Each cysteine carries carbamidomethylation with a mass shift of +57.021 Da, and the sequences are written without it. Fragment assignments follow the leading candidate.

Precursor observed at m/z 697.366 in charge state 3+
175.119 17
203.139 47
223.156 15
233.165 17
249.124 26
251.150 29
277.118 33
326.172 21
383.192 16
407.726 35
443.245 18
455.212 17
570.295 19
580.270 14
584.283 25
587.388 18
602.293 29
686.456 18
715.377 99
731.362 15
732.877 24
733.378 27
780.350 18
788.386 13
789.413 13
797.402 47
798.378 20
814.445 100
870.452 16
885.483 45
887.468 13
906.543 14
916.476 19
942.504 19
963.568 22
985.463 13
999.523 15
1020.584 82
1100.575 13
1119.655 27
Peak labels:
- 203.139: y2+
- 223.156: a2+
- 251.150: b2+
- 326.172: int. PLD
- 383.192: int. GPLD
- 407.726: b7++
- 443.245: b8++
- 455.212: int. PLDE
- 570.295: b12-H2O++
- 584.283: b5-H2O+
- 602.293: b5+
- 715.377: b6+
- 731.362: int. PLDEYL
- 732.877: b15-H2O++
- 733.378: b15-H2O++ 13C
- 797.402: b16-H2O++
- 814.445: b7+
- 885.483: b8+
- 942.504: b9+
- 999.523: b10+
- 1100.575: b11+
Candidate sequences:
1) HITYSLVAGGTGPLDEYLIA (confidence 90%)
Modified residues: none
Calculated mass: 2089.0732 Da
Matched intensity: 62%
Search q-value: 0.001
Measured neutral mass: 2089.076 Da
Peptide ends: one end was not made by the enzyme
Residues whose order the peaks leave open: H1-I2, T3-S5, G12-L18, I19-A20

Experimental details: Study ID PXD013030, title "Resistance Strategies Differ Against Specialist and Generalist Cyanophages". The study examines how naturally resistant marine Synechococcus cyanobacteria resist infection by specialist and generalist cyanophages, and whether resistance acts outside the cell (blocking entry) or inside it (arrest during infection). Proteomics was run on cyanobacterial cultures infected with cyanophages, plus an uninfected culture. Sample details: organism: Synechococcus; treatment: cyanophage infection. Enzyme used for proteolysis: trypsin. Mass spectrometer: Q Exactive. Fragmentation method: HCD.